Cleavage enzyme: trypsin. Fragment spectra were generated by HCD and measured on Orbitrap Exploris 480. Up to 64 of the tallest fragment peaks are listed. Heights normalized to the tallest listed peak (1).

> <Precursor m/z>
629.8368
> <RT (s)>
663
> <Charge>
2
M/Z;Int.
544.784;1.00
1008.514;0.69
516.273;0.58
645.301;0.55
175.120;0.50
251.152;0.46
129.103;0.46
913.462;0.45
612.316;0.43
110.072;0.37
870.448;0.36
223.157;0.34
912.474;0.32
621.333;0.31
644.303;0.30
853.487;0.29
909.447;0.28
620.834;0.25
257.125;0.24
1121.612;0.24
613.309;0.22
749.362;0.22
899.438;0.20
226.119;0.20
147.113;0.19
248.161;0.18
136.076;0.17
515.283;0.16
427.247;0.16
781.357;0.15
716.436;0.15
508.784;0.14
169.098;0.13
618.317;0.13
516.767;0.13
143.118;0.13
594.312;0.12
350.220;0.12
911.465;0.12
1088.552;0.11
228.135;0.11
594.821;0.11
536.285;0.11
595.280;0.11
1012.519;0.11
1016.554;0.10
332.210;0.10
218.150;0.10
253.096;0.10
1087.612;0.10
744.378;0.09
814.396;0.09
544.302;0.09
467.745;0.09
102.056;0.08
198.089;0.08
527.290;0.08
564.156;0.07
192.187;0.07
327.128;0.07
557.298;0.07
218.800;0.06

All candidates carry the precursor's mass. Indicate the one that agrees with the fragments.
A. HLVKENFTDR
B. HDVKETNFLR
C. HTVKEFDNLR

A, namely HLVKENFTDR. Matched fragment ions of the b and y series: 7 for A, 3 for B and 2 for C.

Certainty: 99%
Interpreted peaks: 102.056 [immonium E], 110.072 [immonium H], 175.120 [y1+], 223.157 [a2+], 251.152 [b2+], 332.210 [b3-H2O+], 350.220 [b3+], 620.834 [precursor-H2O++], 621.333 [precursor-NH3++], 781.357 [y6+], 909.447 [y7+], 1008.514 [y8+], 1121.612 [y9+]